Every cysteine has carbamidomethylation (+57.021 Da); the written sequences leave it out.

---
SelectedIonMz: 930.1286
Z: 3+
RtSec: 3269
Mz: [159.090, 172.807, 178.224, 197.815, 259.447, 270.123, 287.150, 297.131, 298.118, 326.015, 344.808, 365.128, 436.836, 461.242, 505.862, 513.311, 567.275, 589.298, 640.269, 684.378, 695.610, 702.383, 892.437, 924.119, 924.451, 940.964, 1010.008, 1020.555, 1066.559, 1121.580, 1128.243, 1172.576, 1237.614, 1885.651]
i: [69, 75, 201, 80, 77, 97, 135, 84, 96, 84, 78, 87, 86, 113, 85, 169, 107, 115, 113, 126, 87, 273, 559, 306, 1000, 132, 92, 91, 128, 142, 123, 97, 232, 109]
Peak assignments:
159.090: W immonium
287.150: a2
297.131: b2-H2O
298.118: b2-NH3
567.275: y5
640.269: b5-H2O
892.437: y8
924.119: prec-H2O 3+
924.451: prec-NH3 3+
1121.580: y10
1237.614: y21 2+
Best hit: QWLDDLELKESFYTKPVEYAEGK
Assignment confidence: possible, 60%
Other contenders: none close
Precursor neutral mass: 2787.364 Da

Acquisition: Source species: Mycolicibacterium smegmatis. Conditions of this sample: material: cells; genotype: ApeB-FLAG; treatment: anhydrotetracycline induction; dose: 10 ng/mL anhydrotetracycline; time: stationary phase (24 h); medium: Middlebrook 7H9 with 0.2% glycerol and 0.05% Tween 80; extract: anti-FLAG immunoprecipitation eluate. The peptides come from proteins digested with trypsin. The instrument was Orbitrap Fusion Lumos, and the fragmentation method was HCD.